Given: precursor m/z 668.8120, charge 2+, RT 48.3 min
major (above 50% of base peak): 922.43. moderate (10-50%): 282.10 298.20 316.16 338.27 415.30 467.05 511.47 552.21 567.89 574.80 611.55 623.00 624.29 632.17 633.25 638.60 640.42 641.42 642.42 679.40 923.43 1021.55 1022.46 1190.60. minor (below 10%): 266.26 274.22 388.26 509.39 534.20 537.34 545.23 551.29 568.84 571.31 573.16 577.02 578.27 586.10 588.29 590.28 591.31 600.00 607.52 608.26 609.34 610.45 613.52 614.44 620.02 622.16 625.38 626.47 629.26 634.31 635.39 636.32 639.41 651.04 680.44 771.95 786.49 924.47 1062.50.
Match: DSLVY(+79.97)QYLQK (99%)
Modified residues: phosphorylation on Y5
Elemental formula: C58H90N13O21P
Calculated mass: 1335.6112 Da
Error: -1.3 ppm
Matched intensity: 43%
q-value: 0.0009
Protein: NHL repeat-containing protein 2 (NHLRC2, Q8NBF2)
Position in protein: 35-44
Measured neutral mass: 1335.609 Da
Ions assigned:
mz,ion
298.20,b3-H2O
316.16,b3
388.26,y3
415.30,b4
511.47,y7 2+
551.29,y4
567.89,y8 2+
611.55,y9 2+
679.40,y5
680.44,y5 isotope
786.49,b6
922.43,y6
923.43,y6 isotope
1021.55,y7
1022.46,y7 isotope
1062.50,b8
1190.60,b9

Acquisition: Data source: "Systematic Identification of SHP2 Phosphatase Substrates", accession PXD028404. Origin (species): Homo sapiens. The sample: strain: HEK293 SHP2 knockout; material: cells; genotype: SHP2 C459S/D425A substrate-trapping mutant; treatment: EGF; extract: global, PT66 phosphotyrosine antibody and PolyMAC enrichment. The proteins underwent trypsin digestion. Recorded with CID fragmentation (instrument: LTQ Orbitrap Velos). Fragment masses are of low resolution, good to about 0.5 m/z.